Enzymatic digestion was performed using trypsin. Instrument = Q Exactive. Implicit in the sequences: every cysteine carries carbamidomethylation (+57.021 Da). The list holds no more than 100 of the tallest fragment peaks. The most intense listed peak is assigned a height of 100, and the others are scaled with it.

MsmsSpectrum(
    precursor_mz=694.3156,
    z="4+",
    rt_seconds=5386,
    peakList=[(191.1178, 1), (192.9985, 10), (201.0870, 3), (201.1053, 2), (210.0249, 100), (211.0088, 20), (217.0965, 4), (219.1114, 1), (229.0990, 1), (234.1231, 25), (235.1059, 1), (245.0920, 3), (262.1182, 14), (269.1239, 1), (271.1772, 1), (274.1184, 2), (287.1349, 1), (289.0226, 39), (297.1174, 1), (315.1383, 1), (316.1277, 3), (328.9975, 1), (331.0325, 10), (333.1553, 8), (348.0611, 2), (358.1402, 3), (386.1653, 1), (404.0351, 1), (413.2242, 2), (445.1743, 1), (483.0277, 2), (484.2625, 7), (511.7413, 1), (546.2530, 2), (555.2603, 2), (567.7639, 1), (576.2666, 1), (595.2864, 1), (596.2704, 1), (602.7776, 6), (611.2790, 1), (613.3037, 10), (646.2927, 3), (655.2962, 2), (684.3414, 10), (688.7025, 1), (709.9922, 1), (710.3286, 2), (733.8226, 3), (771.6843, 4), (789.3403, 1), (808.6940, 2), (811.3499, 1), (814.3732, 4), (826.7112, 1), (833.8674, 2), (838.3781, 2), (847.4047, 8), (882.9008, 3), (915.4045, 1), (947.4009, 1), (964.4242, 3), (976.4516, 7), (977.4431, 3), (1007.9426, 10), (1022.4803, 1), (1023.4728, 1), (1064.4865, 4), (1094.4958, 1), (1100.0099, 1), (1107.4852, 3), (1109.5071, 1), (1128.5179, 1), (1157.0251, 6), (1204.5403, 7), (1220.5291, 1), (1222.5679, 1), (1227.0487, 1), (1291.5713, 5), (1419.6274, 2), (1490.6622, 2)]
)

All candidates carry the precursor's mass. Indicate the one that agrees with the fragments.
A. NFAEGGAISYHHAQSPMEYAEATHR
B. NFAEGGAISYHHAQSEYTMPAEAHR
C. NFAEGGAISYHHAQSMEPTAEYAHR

Choice A (NFAEGGAISYHHAQSPMEYAEATHR).

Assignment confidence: 99%
Ion assignments: a2 (234.12), b2 (262.12), y17++ (1007.94), y6 (684.34), y5 (613.30), b9 (847.40), b3 (333.16), y8 (976.45), y4 (484.26), y10 (1204.54), y10++ (602.78), y21++ (1157.03), y11 (1291.57), y21+++ (771.68), y18++ (1064.49), y14++ (814.37), y9 (1107.49), b2-NH3 (245.09), b3-NH3 (316.13), internal AE (201.09), b18++ (964.42), y15++ (882.90), y11++ (646.29), internal PME (358.14), b14-NH3++ (733.82), y23+++ (838.38), y3 (413.22), y13 (1490.66), y12 (1419.63), internal PM-CO (201.11), y12++ (710.33), b4-NH3 (445.17), internal AQS-H2O (269.12), internal YA (235.11), y22++++ (611.28), internal FA (219.11), y5-H2O (595.29), internal AQS (287.13), y20++ (1128.52), internal PM (229.10), internal FA-CO (191.12), y19++ (1100.01), y18+++ (709.99), y5-NH3 (596.27)